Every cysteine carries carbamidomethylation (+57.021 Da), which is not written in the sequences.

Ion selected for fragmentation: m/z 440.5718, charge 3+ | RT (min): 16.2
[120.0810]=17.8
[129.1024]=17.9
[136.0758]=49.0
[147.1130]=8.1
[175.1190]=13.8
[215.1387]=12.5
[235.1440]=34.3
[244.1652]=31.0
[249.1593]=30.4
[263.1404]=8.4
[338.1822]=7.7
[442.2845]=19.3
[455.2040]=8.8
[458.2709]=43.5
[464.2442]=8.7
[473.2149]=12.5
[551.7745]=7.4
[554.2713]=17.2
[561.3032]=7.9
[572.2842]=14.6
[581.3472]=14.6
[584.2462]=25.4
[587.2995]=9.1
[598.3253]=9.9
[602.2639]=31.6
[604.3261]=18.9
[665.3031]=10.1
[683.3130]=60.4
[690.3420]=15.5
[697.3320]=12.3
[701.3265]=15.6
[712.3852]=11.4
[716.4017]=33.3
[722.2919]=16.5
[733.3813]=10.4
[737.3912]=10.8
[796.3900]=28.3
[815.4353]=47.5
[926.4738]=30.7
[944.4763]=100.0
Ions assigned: y1-H2O = 129.10 | Imm-Y = 136.08 | y1 = 147.11 | a2 = 235.14 | y2 = 244.17 | b2 = 263.14 | int. HTV = 338.18 | int. AYHT = 473.21 | y5 = 581.35 | b10²⁺ = 587.30 | y7 = 815.44 | y8-H2O = 926.47 | y8 = 944.48
Shortlist:
1) VYIEAYHTVPK (99%)
Chemical formula: C63H94N14O17; Monoisotopic mass: 1318.6921 Da; Explained intensity: 42%; Bonds covered: 6 of 10; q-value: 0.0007; Stretches of unproven order: V1-Y2, A5-Y6, H7-V9

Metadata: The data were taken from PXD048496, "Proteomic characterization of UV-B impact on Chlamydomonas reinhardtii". The sample analysed here came from Chlamydomonas reinhardtii. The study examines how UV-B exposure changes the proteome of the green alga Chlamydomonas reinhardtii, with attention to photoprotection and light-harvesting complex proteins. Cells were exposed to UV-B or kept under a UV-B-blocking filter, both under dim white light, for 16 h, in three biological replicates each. The proteins were cleaved with trypsin. The spectra were recorded on Q Exactive HF.